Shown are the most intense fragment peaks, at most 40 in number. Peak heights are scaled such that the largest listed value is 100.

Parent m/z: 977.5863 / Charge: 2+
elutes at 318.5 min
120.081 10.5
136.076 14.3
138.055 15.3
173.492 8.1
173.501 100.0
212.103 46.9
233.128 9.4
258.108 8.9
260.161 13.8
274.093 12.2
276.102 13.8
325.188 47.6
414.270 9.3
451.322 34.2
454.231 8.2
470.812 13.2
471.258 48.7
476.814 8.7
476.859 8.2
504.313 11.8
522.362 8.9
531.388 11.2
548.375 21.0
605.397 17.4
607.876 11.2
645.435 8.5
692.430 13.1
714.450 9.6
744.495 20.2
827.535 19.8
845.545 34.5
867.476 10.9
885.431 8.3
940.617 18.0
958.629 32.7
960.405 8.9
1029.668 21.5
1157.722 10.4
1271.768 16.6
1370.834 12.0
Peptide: (tmtpro)-LLGGVTIAQGGVLPNIQ
Match probability: 99%
Formula: C82[13C]7H153N21[15N]2O25 | Monoisotopic mass: 1953.1584 Da | Matched intensity: 42% | Termini: one end was not made by the enzyme
Fragment annotation:
y2+: 260.161
y4+: 471.258
b2+: 531.388
b5+: 744.495
b6+: 845.545
b7+: 958.629
b8+: 1029.668
b9+: 1157.722
b11+: 1271.768
b12+: 1370.834
y4-NH3+: 454.231
b6-H2O+: 827.535
b7-H2O+: 940.617
internal LPN: 325.188

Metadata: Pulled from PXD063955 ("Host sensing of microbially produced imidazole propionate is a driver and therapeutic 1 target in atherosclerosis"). In terms of species, the sample is from Mus musculus. Protein digestion was performed with trypsin. Instrument and fragmentation method: Orbitrap Fusion, HCD.